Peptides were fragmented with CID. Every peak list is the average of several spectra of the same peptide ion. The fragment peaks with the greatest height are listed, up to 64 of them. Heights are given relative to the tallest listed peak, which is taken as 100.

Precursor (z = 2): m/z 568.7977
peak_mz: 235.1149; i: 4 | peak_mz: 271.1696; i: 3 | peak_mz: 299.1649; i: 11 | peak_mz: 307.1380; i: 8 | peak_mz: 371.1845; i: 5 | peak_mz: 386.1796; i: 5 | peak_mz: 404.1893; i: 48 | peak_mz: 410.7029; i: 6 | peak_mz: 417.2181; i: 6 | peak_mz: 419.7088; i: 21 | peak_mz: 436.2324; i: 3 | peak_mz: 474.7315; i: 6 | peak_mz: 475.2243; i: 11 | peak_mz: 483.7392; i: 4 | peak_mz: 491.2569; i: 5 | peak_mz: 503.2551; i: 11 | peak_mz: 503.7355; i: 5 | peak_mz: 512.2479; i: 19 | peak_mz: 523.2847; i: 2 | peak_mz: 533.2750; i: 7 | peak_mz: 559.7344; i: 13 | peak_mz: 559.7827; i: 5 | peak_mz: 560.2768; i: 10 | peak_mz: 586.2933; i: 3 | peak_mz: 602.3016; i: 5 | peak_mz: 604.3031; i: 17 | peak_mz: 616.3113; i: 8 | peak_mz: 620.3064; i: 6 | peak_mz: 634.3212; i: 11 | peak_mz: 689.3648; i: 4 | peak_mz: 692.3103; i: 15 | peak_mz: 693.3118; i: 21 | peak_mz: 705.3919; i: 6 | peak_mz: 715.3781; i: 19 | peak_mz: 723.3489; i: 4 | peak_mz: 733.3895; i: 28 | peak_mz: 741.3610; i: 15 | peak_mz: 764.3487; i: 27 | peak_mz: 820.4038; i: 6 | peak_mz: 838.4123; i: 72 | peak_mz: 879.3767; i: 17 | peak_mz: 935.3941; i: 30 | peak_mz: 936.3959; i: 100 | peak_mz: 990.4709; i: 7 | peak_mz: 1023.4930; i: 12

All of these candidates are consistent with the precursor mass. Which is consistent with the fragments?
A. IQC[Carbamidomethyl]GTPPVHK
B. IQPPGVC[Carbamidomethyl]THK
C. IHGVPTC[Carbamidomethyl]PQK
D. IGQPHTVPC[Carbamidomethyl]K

Pick D, IGQPHTVPC[Carbamidomethyl]K. Matching b and y ions: 3 for A, 3 for B, 3 for C and 16 for D.

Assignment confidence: near certain, 99%
Annotation: 235.1149 int. PH, 271.1696 a3, 299.1649 b3, 307.1380 y2, 371.1845 y6(2+), 386.1796 y3-18, 404.1893 y3, 410.7029 y7-18(2+), 419.7088 y7(2+), 474.7315 y8-18(2+), 475.2243 y8-17(2+), 483.7392 y8(2+), 503.2551 y4, 503.7355 y9-17(2+), 512.2479 y9(2+), 533.2750 b5, 559.7827 prec-18(2+), 560.2768 prec-17(2+), 586.2933 y5-18, 604.3031 y5, 616.3113 b6-18, 634.3212 b6, 692.3103 int. PHTVPC[Carbamidomethyl], 705.3919 a7, 715.3781 b7-18, 723.3489 y6-18, 733.3895 b7, 741.3610 y6, 820.4038 y7-18, 838.4123 y7, 990.4709 b9, 1023.4930 y9